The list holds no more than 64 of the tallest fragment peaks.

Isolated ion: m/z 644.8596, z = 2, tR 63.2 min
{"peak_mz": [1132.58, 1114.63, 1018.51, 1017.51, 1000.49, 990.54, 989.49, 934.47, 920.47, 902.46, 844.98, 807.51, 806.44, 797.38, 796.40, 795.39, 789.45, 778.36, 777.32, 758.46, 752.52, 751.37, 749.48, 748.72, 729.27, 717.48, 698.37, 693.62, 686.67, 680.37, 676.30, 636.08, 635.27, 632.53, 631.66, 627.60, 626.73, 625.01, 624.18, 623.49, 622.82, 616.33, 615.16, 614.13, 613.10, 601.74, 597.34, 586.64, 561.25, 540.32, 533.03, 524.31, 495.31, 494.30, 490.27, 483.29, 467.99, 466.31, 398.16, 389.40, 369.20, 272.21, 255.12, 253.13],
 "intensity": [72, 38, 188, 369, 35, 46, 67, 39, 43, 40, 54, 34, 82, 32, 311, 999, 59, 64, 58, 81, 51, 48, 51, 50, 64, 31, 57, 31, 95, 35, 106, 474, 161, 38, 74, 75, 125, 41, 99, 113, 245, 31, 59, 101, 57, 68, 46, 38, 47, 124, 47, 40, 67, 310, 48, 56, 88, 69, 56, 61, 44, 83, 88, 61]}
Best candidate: (pyro)-QIIRPGTGPNPR, probability 0.99
Calculated mass: 1287.7048 Da; Mass error: -0.1 ppm; Bonds covered: 6 of 11; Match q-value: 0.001; Protein: peptidylprolyl isomerase (KIW84_015691, A0A9D5BRB5); Protein's organism: Pisum sativum
Peaks accounted for:
m/z 255.12: y2-NH3
m/z 272.21: y2
m/z 369.20: y3-NH3
m/z 398.16: y8^2
m/z 483.29: y4
m/z 494.30: b4
m/z 495.31: b4 isotope
m/z 540.32: y5
m/z 636.08: p-H2O^2
m/z 680.37: y7-H2O
m/z 698.37: y7
m/z 749.48: b7
m/z 777.32: y8-H2O
m/z 789.45: b8-NH3
m/z 795.39: y8
m/z 796.40: y8 isotope
m/z 806.44: b8
m/z 807.51: b8 isotope
m/z 934.47: y9-NH3
m/z 989.49: a10
m/z 1000.49: b10-NH3
m/z 1017.51: b10
m/z 1018.51: b10 isotope
m/z 1114.63: b11

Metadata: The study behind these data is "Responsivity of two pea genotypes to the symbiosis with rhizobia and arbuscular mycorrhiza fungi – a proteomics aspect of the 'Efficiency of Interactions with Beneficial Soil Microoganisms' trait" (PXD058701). This one is from Lathyrus oleraceus. Roots ground frozen, phenol extraction with methanol/ammonium acetate precipitation, TCEP/iodoacetamide, trypsin digestion, C18 stage-tip cleanup; label-free nanoLC (PepMap C18) DDA on LTQ-Orbitrap XL. Digested with trypsin. Spectra were acquired by CID fragmentation. Fragment masses are of low resolution, good to about 0.5 m/z.